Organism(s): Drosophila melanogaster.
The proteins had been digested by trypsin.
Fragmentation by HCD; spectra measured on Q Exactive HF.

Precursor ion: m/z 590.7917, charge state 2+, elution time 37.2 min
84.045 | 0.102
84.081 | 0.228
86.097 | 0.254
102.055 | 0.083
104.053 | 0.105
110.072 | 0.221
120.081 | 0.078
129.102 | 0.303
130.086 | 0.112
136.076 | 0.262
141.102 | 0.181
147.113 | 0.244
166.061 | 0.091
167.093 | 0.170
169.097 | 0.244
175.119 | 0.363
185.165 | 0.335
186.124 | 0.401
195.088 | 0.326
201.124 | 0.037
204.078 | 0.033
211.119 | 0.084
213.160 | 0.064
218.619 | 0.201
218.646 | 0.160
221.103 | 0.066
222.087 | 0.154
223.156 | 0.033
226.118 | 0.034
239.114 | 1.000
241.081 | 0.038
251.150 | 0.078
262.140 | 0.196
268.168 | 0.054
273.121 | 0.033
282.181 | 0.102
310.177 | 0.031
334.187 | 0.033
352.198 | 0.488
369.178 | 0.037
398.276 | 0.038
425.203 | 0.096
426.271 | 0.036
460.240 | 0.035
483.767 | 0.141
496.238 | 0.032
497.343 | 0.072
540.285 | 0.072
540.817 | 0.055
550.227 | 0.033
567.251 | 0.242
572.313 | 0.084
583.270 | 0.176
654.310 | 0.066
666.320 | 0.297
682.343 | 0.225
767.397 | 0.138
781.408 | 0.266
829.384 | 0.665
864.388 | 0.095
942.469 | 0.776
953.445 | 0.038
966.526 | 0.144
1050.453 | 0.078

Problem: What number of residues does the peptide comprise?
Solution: It has 10 residues.

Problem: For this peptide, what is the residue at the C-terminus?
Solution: R (arginine).

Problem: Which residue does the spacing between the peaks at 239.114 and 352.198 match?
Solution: The gap comes to 113.084. The residue that fits is leucine or isoleucine (L/I), residue mass 113.084.

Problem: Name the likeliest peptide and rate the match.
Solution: THLYVGGYDR
ID confidence: 0.99

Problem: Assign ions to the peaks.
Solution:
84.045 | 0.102 unknown
84.081 | 0.228 unknown
86.097 | 0.254 L/I immonium
102.055 | 0.083 unknown
104.053 | 0.105 unknown
110.072 | 0.221 H immonium
120.081 | 0.078 unknown
129.102 | 0.303 unknown
130.086 | 0.112 unknown
136.076 | 0.262 Y immonium
141.102 | 0.181 unknown
147.113 | 0.244 unknown
166.061 | 0.091 unknown
167.093 | 0.170 unknown
169.097 | 0.244 unknown
175.119 | 0.363 y(1)
185.165 | 0.335 unknown
186.124 | 0.401 unknown
195.088 | 0.326 unknown
201.124 | 0.037 unknown
204.078 | 0.033 unknown
211.119 | 0.084 a(2)
213.160 | 0.064 unknown
218.619 | 0.201 unknown
218.646 | 0.160 unknown
221.103 | 0.066 b(2)-H2O
222.087 | 0.154 unknown
223.156 | 0.033 internal-HL-CO
226.118 | 0.034 unknown
239.114 | 1.000 b(2)
241.081 | 0.038 unknown
251.150 | 0.078 internal-HL
262.140 | 0.196 unknown
268.168 | 0.054 unknown
273.121 | 0.033 y(2)-NH3
282.181 | 0.102 unknown
310.177 | 0.031 unknown
334.187 | 0.033 b(3)-H2O
352.198 | 0.488 b(3)
369.178 | 0.037 unknown
398.276 | 0.038 unknown
425.203 | 0.096 unknown
426.271 | 0.036 unknown
460.240 | 0.035 unknown
483.767 | 0.141 unknown
496.238 | 0.032 unknown
497.343 | 0.072 unknown
540.285 | 0.072 unknown
540.817 | 0.055 unknown
550.227 | 0.033 y(5)-NH3
567.251 | 0.242 y(5)
572.313 | 0.084 unknown
583.270 | 0.176 unknown
654.310 | 0.066 unknown
666.320 | 0.297 y(6)
682.343 | 0.225 unknown
767.397 | 0.138 unknown
781.408 | 0.266 unknown
829.384 | 0.665 y(7)
864.388 | 0.095 unknown
942.469 | 0.776 y(8)
953.445 | 0.038 unknown
966.526 | 0.144 unknown
1050.453 | 0.078 unknown

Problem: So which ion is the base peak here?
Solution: The annotation at m/z 239.114 is b(2), which stands for the first 2 residues (TH), charge 1+.

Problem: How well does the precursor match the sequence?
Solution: Expected m/z 590.7909; deviation +1.3 ppm.